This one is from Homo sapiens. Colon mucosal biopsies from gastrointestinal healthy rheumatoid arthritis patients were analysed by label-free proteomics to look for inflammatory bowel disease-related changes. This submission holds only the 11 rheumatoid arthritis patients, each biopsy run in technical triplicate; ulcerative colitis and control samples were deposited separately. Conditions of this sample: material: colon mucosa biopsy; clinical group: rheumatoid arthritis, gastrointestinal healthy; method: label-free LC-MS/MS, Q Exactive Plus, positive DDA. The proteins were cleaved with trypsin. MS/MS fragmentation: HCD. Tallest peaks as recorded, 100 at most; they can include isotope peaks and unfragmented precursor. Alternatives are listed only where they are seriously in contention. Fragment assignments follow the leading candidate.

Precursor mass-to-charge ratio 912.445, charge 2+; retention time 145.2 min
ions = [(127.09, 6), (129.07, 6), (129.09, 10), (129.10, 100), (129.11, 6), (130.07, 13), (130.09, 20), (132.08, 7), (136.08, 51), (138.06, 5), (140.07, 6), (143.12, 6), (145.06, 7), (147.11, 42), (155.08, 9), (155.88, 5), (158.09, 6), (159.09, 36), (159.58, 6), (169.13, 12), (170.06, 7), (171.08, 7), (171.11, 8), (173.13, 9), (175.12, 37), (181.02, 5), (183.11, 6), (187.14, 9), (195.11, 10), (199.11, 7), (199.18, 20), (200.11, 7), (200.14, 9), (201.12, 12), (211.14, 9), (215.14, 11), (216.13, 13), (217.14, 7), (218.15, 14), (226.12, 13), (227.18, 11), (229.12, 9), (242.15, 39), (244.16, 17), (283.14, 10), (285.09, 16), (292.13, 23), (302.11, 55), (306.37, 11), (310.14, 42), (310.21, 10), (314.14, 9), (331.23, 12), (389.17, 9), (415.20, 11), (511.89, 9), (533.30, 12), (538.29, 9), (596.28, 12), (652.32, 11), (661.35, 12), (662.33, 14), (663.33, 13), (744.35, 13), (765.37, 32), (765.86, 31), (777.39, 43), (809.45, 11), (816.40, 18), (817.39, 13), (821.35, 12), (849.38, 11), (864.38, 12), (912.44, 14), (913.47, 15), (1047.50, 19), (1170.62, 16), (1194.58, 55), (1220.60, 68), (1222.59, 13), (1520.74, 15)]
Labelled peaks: 129.10 = y_1-H2O | 130.09 = y_1-NH3 | 147.11 = y_1 | 159.09 = Imm-W | 200.14 = y_2-H2O | 201.12 = y_2-NH3 | 218.15 = y_2 | 302.11 = b_2 | 331.23 = y_3 | 415.20 = b_3 | 533.30 = y_5 | 661.35 = y_7 | 777.39 = b_6 | 1047.50 = y_10 | 1194.58 = y_11
Candidate: WDLSKFEEQGASDLAK (0.99)
Modifications: none; Formula: C81H122N20O28; Explained intensity: 33%; Protein: Elongation factor-like GTPase 1 (EFL1, Q7Z2Z2); Position in protein: 897-912; Protein's organism: Homo sapiens